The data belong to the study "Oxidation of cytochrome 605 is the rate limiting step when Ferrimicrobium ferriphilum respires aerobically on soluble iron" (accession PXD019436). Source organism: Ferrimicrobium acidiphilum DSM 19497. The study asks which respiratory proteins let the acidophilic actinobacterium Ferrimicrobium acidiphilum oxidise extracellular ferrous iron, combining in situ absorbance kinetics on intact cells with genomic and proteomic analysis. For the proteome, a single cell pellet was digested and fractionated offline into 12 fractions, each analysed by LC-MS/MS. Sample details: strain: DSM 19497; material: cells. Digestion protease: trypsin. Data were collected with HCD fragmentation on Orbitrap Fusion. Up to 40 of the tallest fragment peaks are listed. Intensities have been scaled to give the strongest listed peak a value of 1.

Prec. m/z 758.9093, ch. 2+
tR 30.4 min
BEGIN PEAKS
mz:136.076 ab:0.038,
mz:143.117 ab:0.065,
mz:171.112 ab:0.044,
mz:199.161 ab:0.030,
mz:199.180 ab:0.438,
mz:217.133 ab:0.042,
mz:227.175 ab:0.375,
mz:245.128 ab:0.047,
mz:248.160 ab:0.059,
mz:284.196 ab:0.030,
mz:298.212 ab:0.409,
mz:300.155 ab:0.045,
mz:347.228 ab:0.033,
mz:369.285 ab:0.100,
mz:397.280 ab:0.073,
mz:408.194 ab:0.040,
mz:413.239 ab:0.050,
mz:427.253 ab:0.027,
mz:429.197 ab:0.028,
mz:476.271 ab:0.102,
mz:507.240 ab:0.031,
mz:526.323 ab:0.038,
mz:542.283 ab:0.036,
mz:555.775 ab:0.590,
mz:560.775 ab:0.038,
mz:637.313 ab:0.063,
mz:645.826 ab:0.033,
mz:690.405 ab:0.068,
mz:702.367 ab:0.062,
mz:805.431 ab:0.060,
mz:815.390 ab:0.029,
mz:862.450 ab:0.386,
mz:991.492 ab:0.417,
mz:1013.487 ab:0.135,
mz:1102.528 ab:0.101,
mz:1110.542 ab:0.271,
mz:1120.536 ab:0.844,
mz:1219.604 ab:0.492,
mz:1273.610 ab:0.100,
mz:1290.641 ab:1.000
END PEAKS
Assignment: IIAVEEGDTIEVTK
Confidence in the match: very strong
Modifications: none; Chemical formula: C66H113N15O25; Theoretical neutral mass: 1515.8032 Da; Error: +0.6 ppm; Cleavages seen: 11 of 13; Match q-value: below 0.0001; Protein's organism: Ferrimicrobium acidiphilum; Stretches of unproven order: T9-I10, T13-K14
Matched peaks:
* 143.117 = int. AV-CO
* 171.112 = int. AV
* 199.180 = a(2)
* 227.175 = b(2)
* 248.160 = y(2)
* 284.196 = int. IAV
* 298.212 = b(3)
* 300.155 = int. AVE
* 347.228 = y(3)
* 369.285 = a(4)
* 397.280 = b(4)
* 413.239 = int. IAVE
* 429.197 = int. AVEE
* 476.271 = y(4)
* 526.323 = b(5)
* 560.775 = y(10)++
* 637.313 = y(12)-NH3++
* 645.826 = y(12)++
* 690.405 = y(6)
* 702.367 = y(13)++
* 805.431 = y(7)
* 862.450 = y(8)
* 991.492 = y(9)
* 1102.528 = y(10)-H2O
* 1120.536 = y(10)
* 1219.604 = y(11)
* 1273.610 = y(12)-NH3
* 1290.641 = y(12)